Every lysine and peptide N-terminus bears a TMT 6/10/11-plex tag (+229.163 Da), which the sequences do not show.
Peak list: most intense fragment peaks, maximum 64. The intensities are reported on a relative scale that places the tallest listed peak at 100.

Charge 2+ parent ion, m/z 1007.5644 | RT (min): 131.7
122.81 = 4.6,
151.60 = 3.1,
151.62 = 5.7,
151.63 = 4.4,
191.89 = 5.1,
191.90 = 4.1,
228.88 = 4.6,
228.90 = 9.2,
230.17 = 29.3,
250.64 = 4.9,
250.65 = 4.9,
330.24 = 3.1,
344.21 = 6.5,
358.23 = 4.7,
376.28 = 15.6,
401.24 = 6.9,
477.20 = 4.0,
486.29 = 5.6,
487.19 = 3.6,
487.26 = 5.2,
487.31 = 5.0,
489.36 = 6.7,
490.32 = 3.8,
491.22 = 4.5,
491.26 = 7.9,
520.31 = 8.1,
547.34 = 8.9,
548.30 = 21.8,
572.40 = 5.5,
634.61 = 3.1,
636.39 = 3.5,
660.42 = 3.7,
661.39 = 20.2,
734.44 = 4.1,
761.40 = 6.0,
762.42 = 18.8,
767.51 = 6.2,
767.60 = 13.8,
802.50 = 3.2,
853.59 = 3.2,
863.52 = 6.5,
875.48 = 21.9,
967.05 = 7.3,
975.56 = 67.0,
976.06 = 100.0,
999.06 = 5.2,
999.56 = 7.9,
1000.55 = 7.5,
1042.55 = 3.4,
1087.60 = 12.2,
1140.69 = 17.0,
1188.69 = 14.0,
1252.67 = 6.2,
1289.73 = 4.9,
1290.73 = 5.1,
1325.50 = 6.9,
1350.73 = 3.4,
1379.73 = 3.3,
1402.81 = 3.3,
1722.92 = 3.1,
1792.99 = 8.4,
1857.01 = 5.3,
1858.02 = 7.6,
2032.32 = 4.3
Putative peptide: NGFITPLDQYM[Oxidation]LK
Assignment confidence: 0.99
Other contenders: none found
Monoisotopic mass: 2013.1011 Da
Mass error: +6.5 ppm
Matched intensity: 54%
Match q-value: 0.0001
Order not shown by the fragments: T5-L7, Q9-Y10
Interpreted peaks:
230.17: intact tag
344.21: b1
376.28: y1
401.24: b2
489.36: y2
520.31: a3
548.30: b3
572.40: y3-CH4SO
636.39: y3
661.39: b4
863.52: y5-CH4SO
975.56: precursor-CH4SO^2
976.06: precursor-CH4SO^2 isotope
1042.55: y6
1087.60: b8
1188.69: y8-CH4SO
1289.73: y9-CH4SO
1290.73: y9-CH4SO isotope
1402.81: y10-CH4SO

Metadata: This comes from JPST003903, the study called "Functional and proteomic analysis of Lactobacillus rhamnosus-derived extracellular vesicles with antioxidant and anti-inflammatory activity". Organism of origin: Lacticaseibacillus rhamnosus. The sample: strain: BS-Pro-8 (KCTC 15876BP); material: bacterial vesicles (extracellular vesicles and cell-derived vesicles, pooled); method: TMT 6-plex, nano-LC C18, Orbitrap Exploris 480; tmt channels: extracellular vesicles and cell-derived vesicles. The digestion used trypsin. The fragments were produced by HCD.